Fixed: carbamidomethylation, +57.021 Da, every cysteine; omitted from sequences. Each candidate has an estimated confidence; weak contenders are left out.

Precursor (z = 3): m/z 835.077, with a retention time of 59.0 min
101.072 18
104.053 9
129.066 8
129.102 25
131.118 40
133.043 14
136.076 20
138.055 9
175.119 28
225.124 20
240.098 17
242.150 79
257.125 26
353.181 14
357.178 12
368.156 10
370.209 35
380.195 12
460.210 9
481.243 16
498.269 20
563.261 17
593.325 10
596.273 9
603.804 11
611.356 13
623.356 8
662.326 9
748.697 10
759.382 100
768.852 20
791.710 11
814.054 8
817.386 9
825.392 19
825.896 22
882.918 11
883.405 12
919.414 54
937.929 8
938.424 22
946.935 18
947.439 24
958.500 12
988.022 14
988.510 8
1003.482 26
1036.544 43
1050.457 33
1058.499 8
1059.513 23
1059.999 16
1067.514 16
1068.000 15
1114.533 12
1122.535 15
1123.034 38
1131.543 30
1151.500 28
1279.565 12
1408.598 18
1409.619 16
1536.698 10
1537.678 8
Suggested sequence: LQQQLQDIKEQTMCPVCLDR (near certain, 99%)
Mods: only the fixed ones
Monoisotopic mass: 2502.2029 Da
Matched intensity: 70%
Bonds covered: 16 of 19
Source protein: E3 ubiquitin-protein ligase MIB1 (MIB1, Q86YT6)
Residues: 950-969
Peak assignments:
imm. Q	101.072
imm. M	104.053
imm. C(cam)	133.043
y1	175.119
b2-NH3	225.124
b2	242.150
internal-QQ	257.125
b3-NH3	353.181
internal-LQD	357.178
b3	370.209
y6^2	380.195
y7^2	460.210
b4-NH3	481.243
b4	498.269
y4	563.261
b5	611.356
y5	662.326
y6	759.382
y12^2	768.852
y13^2	825.392
y13^2+i	825.896
y14^2	882.918
y7	919.414
y15-H2O^2	937.929
y15-NH3^2	938.424
y15^2	946.935
y15^2+i	947.439
y16^2	1003.482
y8	1050.457
y17-H2O^2	1058.499
y17^2	1067.514
y18-H2O^2	1122.535
y18-NH3^2	1123.034
y18^2	1131.543
y9	1151.500
y10	1279.565
y11	1408.598
y12	1536.698

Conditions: The origin of the sample is Homo sapiens. The study asks which proteins lenalidomide targets for ubiquitination and degradation in myeloid cells relevant to del(5q) myelodysplastic syndrome. Triplex SILAC-labelled cells treated with DMSO or lenalidomide at several doses were mixed and analysed both after diGly (K-ε-GG) ubiquitin remnant enrichment and at the whole proteome level, each with two label-swapped replicates and basic reversed-phase fractionation. Digestion protease: trypsin. Precursors were fragmented using HCD.